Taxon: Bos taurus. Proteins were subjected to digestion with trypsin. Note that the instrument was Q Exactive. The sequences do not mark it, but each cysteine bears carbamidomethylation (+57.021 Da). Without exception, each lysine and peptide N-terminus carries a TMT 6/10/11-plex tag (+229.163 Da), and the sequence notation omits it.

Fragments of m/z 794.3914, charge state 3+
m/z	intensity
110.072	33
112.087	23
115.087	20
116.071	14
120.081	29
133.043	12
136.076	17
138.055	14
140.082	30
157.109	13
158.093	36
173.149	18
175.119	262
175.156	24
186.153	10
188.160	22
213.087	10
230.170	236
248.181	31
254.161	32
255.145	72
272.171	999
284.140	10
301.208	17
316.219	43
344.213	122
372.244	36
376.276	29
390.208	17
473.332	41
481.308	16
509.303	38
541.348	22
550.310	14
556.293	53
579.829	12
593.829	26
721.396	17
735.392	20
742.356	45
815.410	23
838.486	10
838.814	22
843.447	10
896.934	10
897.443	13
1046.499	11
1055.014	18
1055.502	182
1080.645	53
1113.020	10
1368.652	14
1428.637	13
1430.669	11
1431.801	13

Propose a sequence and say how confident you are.
NPDADKSPWCYTTDPR
Probability correct: 0.99

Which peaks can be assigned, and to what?
175.119 y1 | 272.171 y2 | 344.213 b1 | 556.293 b3 | 742.356 b5 | 550.310 b6++ | 593.829 b7++ | 735.392 b9++ | 815.410 b10++ | 896.934 b11++ | 1055.502 b14++ | 157.109 y1-H2O | 158.093 y1-NH3 | 254.161 y2-H2O | 255.145 y2-NH3 | 1046.499 b14-H2O++ | 316.219 a1 | 213.087 PD internal | 284.140 PW internal | 112.087 Imm-R-NH3 | 133.043 Imm-C(cam) | 136.076 Imm-Y | 230.170 cleaved tag | 897.443 b11++ isotope